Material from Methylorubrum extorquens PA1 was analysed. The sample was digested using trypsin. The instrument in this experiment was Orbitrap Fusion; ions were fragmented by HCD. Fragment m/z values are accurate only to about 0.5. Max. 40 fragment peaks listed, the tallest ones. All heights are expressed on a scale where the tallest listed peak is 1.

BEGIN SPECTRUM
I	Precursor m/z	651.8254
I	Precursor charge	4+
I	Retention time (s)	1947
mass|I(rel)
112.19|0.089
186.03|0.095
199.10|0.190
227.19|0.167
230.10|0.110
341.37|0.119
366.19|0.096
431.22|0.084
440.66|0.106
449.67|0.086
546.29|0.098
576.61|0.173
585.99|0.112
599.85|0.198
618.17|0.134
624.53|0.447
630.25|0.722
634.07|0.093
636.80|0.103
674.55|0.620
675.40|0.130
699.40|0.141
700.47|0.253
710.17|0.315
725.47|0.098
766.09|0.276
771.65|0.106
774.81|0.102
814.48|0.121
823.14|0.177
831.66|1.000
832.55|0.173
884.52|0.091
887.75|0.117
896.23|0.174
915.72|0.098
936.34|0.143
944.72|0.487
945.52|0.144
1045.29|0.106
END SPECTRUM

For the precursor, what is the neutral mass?
2603.272 Da; that is (m/z − 1.00728) times 4.

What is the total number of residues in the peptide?
Residue count: 24.

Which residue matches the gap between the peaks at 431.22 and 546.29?
The spacing comes out at 115.07. That corresponds to aspartate (D), residue mass 115.03.

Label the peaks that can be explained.
431.22 [y4+], 546.29 [y5+ +D], 915.72 [y8+ +QKL], 576.61 [y10++ +HV], 674.55 [y12++ +PV], 710.17 [y13++ +A], 774.81 [y14++ +E], 831.66 [y15++ +N], 896.23 [y16++ +E], 944.72 [y17++ +P], 630.25 [y17+++], 1045.29 [y19++ +SN], 186.03 [b2+ +AN], 814.48 [b8+], 699.40 [b7-H2O+]

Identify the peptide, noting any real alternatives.
ANTQTSNPENEAPVHVQKLDAQGR - 0.99

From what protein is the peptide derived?
Small ribosomal subunit protein uS9 (rpsI, A9W606), residues 13 to 36.